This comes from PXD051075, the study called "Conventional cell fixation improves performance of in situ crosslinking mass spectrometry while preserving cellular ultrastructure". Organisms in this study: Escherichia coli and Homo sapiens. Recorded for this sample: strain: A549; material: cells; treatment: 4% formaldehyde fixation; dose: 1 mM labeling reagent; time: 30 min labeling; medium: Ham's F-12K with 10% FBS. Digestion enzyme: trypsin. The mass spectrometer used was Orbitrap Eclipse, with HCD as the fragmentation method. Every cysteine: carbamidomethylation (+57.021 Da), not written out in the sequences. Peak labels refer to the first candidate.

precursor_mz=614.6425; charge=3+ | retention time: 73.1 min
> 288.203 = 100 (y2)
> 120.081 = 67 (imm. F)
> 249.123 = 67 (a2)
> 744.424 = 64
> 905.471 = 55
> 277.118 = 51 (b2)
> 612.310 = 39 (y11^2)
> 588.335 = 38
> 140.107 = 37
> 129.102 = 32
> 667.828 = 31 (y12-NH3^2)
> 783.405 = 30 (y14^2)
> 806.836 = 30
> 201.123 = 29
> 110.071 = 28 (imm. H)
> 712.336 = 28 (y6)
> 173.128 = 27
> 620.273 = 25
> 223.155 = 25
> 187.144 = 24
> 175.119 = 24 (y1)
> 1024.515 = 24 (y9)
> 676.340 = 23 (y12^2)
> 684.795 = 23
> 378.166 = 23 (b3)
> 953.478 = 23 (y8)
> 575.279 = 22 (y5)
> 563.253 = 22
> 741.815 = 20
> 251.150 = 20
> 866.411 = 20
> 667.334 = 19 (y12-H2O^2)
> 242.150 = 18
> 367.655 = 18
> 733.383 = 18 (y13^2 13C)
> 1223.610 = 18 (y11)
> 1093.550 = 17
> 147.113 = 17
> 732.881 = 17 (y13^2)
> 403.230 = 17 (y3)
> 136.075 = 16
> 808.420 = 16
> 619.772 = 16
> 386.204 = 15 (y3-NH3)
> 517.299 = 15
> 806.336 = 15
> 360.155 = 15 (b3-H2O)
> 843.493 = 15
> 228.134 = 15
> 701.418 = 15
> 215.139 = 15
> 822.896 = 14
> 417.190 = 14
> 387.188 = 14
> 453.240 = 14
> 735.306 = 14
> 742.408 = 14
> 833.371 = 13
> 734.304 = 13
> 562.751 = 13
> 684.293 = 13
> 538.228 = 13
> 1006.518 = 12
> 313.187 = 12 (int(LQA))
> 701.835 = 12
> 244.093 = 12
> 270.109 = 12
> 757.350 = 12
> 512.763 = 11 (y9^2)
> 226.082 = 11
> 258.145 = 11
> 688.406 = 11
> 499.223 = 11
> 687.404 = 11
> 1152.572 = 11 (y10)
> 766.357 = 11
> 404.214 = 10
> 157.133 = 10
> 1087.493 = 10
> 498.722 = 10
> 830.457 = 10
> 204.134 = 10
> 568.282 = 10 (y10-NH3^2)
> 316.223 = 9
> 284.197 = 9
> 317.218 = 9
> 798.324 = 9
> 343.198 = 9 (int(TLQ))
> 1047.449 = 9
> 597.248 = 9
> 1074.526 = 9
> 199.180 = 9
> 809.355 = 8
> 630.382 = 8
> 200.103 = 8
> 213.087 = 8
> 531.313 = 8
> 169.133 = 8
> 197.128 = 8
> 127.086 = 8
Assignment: FETLQAQAGK(prop)HGDDLR
Reliability: 85%
Other possibilities: another sequence or form [15%]
Modifications: propionylation on K10; Chemical formula: C79H124N24O27; Calculated mass: 1840.9068 Da; Precursor mass error: -0.6 ppm; Taxon: Homo sapiens; Residues whose order the peaks leave open: F1-E2, G9-K10, G12-D13